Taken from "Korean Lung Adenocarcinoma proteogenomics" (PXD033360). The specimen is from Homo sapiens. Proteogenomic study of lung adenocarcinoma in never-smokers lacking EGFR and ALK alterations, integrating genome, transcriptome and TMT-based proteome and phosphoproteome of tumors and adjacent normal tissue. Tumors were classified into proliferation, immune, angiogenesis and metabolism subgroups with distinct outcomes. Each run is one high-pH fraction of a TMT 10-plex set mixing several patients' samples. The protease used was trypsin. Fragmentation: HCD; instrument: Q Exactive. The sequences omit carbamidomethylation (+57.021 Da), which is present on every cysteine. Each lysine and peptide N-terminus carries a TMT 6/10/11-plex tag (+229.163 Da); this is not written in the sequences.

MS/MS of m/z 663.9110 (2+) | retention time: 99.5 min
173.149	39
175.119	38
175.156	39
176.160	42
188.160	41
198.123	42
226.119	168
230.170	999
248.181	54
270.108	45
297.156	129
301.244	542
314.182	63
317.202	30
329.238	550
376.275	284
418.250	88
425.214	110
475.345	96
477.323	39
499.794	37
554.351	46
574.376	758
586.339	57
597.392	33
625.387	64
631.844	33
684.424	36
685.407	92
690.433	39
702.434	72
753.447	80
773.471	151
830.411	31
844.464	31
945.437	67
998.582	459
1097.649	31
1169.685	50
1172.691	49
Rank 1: VPQAQPTK, firm, 99%
PTMs: only the fixed ones | Mass error: +0.1 ppm | Backbone bonds with an ion: 6 of 7 | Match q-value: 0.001 | Source protein: Double-stranded RNA-binding protein Staufen homolog 1 (STAU1, O95793) | Taxon: Homo sapiens | Order not fixed by the main ion series: P2-Q3
Fragment assignments: y1 (376.275); y2 (477.323); y3 (574.376); y4 (702.434); y5 (773.471); y7 (998.582); y7(2+) (499.794); b1 (329.238); b3 (554.351); b4 (625.387); b5 (753.447); y4-H2O (684.424); y4-NH3 (685.407); a1 (301.244); a4 (597.392); internal PQ-CO (198.123); internal PQ (226.119); internal PQA (297.156); internal PQAQ (425.214); tag ion (230.170)